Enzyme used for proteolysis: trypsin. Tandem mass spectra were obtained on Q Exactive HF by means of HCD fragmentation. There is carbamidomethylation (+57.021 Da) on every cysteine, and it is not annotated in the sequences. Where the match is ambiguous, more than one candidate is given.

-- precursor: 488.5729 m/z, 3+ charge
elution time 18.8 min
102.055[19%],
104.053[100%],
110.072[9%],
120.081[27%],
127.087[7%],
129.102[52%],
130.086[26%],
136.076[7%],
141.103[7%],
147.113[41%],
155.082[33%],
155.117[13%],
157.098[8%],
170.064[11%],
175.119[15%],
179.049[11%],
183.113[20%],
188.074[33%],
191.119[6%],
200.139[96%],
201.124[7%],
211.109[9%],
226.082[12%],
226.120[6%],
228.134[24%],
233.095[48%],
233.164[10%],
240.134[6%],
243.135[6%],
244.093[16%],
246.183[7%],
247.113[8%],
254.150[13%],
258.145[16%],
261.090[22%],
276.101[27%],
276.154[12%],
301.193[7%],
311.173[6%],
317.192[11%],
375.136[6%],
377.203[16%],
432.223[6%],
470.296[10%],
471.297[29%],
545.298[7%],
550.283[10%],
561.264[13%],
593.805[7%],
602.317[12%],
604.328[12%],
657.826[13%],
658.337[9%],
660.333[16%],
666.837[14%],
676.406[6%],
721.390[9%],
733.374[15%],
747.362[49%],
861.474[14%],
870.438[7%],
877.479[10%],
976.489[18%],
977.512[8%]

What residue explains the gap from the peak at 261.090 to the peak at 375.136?
The step is 114.046; asparagine (N) has residue mass 114.043 and matches it.

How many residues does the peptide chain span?
Its length is 12 residues.

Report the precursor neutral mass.
Multiplying (m/z − 1.00728) by 3 gives a neutral mass of 1462.697 Da.

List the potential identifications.
- MENLDKENLTEK: high

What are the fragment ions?
imm. M (104.053) | y1-H2O (129.102) | a2 (233.095) | y1 (147.113) | y1-NH3 (130.086) | b2 (261.090) | imm. E (102.055) | y8 (976.489) | y3 (377.203) | y2-H2O (258.145) | y6 (733.374) | y7 (861.474) | y11++ (666.837) | y11-H2O++ (657.826) | y5 (604.328) | y10++ (602.317) | y2 (276.154) | y9++ (545.298) | y10-NH3++ (593.805) | b3 (375.136)